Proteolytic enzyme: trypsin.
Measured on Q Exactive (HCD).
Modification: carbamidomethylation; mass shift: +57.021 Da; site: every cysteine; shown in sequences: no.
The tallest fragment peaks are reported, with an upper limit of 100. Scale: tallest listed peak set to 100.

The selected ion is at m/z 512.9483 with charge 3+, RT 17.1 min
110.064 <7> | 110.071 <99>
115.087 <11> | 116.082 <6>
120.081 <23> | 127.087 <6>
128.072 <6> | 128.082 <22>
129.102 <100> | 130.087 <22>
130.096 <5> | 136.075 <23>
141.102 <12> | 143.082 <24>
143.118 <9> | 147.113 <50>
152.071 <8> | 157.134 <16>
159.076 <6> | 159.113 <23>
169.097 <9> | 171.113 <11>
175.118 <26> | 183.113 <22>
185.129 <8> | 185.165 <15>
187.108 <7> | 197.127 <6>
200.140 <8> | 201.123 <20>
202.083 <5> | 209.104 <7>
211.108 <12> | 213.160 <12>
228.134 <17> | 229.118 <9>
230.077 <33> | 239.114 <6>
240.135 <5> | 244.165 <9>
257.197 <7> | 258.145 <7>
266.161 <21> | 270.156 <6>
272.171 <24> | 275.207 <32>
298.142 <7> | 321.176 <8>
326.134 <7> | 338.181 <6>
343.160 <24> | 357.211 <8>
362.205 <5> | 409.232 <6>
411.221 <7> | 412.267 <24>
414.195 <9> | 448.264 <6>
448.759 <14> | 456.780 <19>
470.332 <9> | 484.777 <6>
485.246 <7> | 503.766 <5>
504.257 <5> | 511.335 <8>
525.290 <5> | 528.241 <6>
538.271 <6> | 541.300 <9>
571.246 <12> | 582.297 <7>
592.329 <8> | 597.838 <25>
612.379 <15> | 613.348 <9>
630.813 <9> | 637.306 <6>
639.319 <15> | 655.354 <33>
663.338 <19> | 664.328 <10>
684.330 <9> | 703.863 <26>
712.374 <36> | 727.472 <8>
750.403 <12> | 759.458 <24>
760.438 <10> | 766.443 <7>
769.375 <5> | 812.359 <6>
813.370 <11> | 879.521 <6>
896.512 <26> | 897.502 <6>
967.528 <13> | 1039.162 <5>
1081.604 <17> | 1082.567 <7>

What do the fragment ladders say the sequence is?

Precursor: m/z 512.9483; charge: 3+; neutral mass: 1535.823 Da.

y series, C-terminal residue first, counted from water plus a proton (19.018):
y1 147.113: +128.095 = K
y2 275.207: +128.094 = K
y3 412.267: +137.060 = H
y4 511.335: +99.068 = V
y5 612.379: +101.044 = T
y6 759.458: +147.079 = F
y7 896.512: +137.054 = H
y9 1081.604: +185.092 = perhaps A + N, or G + Q (order unknown)
Subtract the last y ion from the whole peptide (MH+): 455.23 = a gap, left open

b ladder as read from the N-terminus, with a proton (1.007) as the base:
b2 228.134: +227.127 = perhaps A + R, or L/I + N, or Q + V (order unknown)
b3 343.160: +115.026 = D

Joining the ladders at b 343.160 and y 1081.604: 113.07 = L/I

Reading, N- to C-terminus: <227.127>DL<185.092>HFTVHKK (unresolved stretches are given as masses). L stands for leucine or isoleucine, which have the same mass.

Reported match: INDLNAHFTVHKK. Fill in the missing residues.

The gap of 227.127 is IN, calculated 227.127.
The gap of 185.092 is NA, calculated 185.080.
Peptide mass: 1535.821 Da (calculated).

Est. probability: 0.99
Peaks accounted for: y1 147.11, y2 275.21, y3 412.27, y4 511.34, y5 612.38, y6 759.46, y7 896.51, y7 2+ 448.76, y9 1081.60, y9 2+ 541.30, y10 2+ 597.84, y11 2+ 655.35, y12 2+ 712.37, b2 228.13, b3 343.16, y1-H2O 129.10, y1-NH3 130.09, y2-H2O 257.20, y12-NH3 2+ 703.86, b2-NH3 211.11, b3-NH3 326.13, a2 200.14, int TVH 338.18, imm. H 110.07, imm. F 120.08